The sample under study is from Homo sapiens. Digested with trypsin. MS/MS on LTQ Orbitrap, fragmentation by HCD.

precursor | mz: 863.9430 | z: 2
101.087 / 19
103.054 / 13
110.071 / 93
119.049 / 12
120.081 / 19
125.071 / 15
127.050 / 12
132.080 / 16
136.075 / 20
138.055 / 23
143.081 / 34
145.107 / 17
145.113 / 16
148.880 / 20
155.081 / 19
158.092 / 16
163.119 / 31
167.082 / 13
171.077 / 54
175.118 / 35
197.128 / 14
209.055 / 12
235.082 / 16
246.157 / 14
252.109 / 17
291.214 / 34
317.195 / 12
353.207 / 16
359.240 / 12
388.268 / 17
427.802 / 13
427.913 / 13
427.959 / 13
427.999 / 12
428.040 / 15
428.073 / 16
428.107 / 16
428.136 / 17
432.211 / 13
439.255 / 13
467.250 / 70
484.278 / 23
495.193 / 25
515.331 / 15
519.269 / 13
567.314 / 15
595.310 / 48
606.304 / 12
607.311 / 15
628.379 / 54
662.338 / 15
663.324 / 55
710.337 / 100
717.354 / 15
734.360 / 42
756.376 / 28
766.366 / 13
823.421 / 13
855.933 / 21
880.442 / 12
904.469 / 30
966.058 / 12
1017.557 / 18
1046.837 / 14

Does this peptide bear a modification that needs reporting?
Yes, report an iTRAQ 4-plex tag on the N-terminus and carbamidomethylation on C12.

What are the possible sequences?
(itraq4)-AHNQDLGLAGSC(cam)LAR
ID confidence: 0.99

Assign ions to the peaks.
[(110.07, "immonium H"), (158.09, "y1-17"), (175.12, "y1"), (246.16, "y2"), (252.11, "int. HN"), (353.21, "b2"), (359.24, "y3"), (432.21, "b7-17(2+)"), (439.26, "a3"), (467.25, "b3"), (495.19, "int. HNQD"), (519.27, "y4"), (567.31, "a4"), (595.31, "b4"), (606.30, "y5"), (663.32, "y6"), (710.34, "b5"), (734.36, "y7"), (756.38, "y14(2+)"), (823.42, "b6"), (880.44, "b7"), (904.47, "y9"), (1017.56, "y10")]

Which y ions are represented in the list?
y1, y2, y3, y4, y5, y6, y7, y9, y10 and y14.